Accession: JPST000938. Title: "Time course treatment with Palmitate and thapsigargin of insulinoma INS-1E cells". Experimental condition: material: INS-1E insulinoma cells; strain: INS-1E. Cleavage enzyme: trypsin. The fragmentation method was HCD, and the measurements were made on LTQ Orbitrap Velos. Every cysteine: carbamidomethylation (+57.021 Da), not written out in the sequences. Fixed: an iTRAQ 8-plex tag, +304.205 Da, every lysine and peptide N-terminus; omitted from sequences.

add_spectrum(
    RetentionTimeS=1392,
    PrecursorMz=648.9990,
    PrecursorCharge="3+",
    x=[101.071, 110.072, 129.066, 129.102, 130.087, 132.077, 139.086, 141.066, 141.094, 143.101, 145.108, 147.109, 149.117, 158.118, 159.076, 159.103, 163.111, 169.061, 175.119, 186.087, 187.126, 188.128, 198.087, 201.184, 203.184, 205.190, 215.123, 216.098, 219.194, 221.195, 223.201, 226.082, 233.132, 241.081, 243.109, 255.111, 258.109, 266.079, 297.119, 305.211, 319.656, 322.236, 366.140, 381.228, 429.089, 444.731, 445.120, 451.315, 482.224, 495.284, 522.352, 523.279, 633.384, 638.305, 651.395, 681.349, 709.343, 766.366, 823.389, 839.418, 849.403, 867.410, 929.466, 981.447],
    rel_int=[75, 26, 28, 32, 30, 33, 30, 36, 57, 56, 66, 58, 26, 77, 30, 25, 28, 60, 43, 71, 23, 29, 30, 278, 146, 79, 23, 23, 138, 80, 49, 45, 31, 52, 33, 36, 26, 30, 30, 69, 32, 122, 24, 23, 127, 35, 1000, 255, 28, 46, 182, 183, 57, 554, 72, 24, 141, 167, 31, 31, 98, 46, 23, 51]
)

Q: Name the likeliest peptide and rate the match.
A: W[+31.9898]DAGTNQGQEAK (good, 90%)

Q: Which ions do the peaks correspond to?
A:
101.071: Q immonium
305.211: tag ion
381.228: y4-18^2+
451.315: y1
495.284: a1
522.352: y2
523.279: b1
633.384: y3-18
638.305: b2
651.395: y3
681.349: a3
709.343: b3
766.366: b4
839.418: a5
849.403: b5-18
867.410: b5
981.447: b6